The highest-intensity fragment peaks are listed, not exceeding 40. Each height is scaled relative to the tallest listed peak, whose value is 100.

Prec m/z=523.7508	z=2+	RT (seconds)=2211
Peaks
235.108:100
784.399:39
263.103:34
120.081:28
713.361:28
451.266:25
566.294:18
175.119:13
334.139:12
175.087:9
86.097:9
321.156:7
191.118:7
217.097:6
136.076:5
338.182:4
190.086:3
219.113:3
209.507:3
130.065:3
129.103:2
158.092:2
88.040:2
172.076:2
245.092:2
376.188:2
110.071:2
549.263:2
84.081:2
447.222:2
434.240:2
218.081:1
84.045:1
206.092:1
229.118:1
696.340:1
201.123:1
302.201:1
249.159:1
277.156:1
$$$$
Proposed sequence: DFAFDLYR (99%)
Calculated mass: 1045.4869 Da | Precursor error: +0.1 ppm | Precursor neutral mass: 1045.487 Da
Peak assignments: 86.097 -> imm L/I, 88.040 -> a(1), 120.081 -> imm F, 136.076 -> imm Y, 158.092 -> y(1)-NH3, 175.119 -> y(1), 191.118 -> int(FA-CO), 201.123 -> int(DL-CO), 219.113 -> int(FA), 229.118 -> int(DL), 235.108 -> a(2), 245.092 -> b(2)-H2O, 249.159 -> int(LY-CO), 263.103 -> b(2), 277.156 -> int(LY), 321.156 -> y(2)-NH3, 334.139 -> b(3), 338.182 -> y(2), 376.188 -> int(FDL), 434.240 -> y(3)-NH3, 447.222 -> int(AFDL), 451.266 -> y(3), 549.263 -> y(4)-NH3, 566.294 -> y(4), 696.340 -> y(5)-NH3, 713.361 -> y(5), 784.399 -> y(6)

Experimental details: Sample from Ursus arctos arctos. Sample details: material: blood plasma (EDTA); extract: 50K MWCO filter permeate. Protease used: trypsin. Precursors were fragmented using HCD; instrument: Q Exactive HF.